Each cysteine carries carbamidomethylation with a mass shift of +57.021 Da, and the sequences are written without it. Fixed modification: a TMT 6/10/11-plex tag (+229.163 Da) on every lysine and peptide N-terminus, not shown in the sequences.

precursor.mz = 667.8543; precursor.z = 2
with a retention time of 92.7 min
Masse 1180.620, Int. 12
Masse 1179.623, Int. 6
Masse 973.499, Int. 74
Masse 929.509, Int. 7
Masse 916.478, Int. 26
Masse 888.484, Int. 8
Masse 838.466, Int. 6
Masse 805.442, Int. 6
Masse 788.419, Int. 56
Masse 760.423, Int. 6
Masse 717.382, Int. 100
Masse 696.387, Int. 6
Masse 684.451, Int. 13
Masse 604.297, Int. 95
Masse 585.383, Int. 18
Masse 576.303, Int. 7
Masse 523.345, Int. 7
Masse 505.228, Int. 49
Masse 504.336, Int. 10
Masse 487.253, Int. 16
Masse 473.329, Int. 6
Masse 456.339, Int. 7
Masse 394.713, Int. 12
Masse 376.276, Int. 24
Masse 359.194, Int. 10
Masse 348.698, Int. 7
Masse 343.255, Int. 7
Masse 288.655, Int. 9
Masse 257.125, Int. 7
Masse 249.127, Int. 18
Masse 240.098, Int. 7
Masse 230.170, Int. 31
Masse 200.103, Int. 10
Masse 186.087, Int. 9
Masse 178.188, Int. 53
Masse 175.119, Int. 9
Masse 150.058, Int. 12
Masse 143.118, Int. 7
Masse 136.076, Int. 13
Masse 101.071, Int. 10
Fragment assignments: 150.058 (y1 +M) | 249.127 (y2 +V) | 505.228 (b2 +CD) | 604.297 (b3 +V) | 717.382 (b4 +I) | 788.419 (b5 +A) | 916.478 (b6 +Q) | 973.499 (b7 +G) | 576.303 (a3) | 760.423 (a5) | 888.484 (a6) | 186.087 (int. QG) | 200.103 (int. AQ) | 257.125 (int. AQG) | 101.071 (imm(Q)) | 230.170 (tag ion)
Assignment: CDVIAQGIVM 99%
Mods: only the fixed ones; Molecular formula: C54[13C]4H100N13[15N]O17S2; Explained intensity: 65%; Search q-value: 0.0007; From protein: Succinate--CoA ligase [ADP-forming] subunit beta, mitochondrial (SUCLA2, Q9P2R7); Position in protein: 384-393; Measured neutral mass: 1333.694 Da; Peptide ends: one end was not made by the enzyme; Order not fixed by the main ion series: C1-D2

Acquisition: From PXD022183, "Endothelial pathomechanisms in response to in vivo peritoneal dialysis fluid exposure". The sample was prepared from Homo sapiens. The digestion used trypsin. Acquisition details: instrument Q Exactive, fragmentation HCD.